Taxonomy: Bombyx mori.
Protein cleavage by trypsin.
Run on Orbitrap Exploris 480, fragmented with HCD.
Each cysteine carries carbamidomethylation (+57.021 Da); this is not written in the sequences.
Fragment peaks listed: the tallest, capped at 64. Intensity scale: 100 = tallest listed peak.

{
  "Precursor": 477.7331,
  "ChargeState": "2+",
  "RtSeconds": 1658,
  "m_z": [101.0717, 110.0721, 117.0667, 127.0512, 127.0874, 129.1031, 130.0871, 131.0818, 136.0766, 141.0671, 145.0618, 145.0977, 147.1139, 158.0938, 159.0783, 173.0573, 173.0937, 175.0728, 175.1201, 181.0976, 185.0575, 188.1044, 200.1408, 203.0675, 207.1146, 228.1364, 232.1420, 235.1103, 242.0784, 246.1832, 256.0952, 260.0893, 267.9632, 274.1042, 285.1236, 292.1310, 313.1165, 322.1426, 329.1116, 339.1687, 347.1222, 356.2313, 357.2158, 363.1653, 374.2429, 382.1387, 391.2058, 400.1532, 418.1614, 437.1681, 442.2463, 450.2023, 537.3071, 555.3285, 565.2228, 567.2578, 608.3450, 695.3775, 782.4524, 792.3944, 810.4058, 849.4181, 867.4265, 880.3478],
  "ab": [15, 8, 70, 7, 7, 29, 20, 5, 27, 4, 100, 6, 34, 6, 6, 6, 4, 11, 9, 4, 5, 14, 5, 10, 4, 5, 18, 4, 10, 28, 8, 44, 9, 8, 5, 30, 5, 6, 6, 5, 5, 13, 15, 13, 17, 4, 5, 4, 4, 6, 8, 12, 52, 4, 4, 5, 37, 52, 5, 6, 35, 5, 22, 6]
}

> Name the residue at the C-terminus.
Lysine [K].

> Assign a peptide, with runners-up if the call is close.
SGDSAYQVK (confidence 99%)

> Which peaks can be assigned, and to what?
{"y1 +K": 147.1139, "y2 +V": 246.1832, "y3 +Q": 374.2429, "y4 +Y": 537.3071, "y5 +A": 608.3450, "y6 +S": 695.3775, "y7 +D": 810.4058, "y8 +G": 867.4265, "b2 +SG": 145.0618, "b3 +D": 260.0893, "b4 +S": 347.1222, "b5 +A": 418.1614, "y1-18": 129.1031, "y1-17": 130.0871, "y3-18": 356.2313, "y3-17": 357.2158, "y7-18": 792.3944, "y8-18": 849.4181, "b2-18": 127.0512, "b3-18": 242.0784, "b4-18": 329.1116, "b5-18": 400.1532, "a2": 117.0667, "internal SA-28": 131.0818, "internal SA-18": 141.0671, "internal SA": 159.0783, "internal GD": 173.0573, "internal DS-28": 175.0728, "internal DS-18": 185.0575, "internal QV-28": 200.1408, "internal DS": 203.0675, "internal AY-28": 207.1146, "internal QV": 228.1364, "internal AY": 235.1103, "internal DSA-18": 256.0952, "internal DSA": 274.1042, "internal YQ": 292.1310, "internal SAY": 322.1426, "internal DSAY": 437.1681, "internal SAYQ": 450.2023, "immonium Q": 101.0717, "immonium Y": 136.0766}

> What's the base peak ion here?
Ion: b2. m/z: 145.0618. Corresponds to the first 2 residues (SG), charge 1+.

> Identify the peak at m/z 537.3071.
The peak at m/z 537.3071 comes from y4, that is, the last 4 residues (YQVK), charge 1+.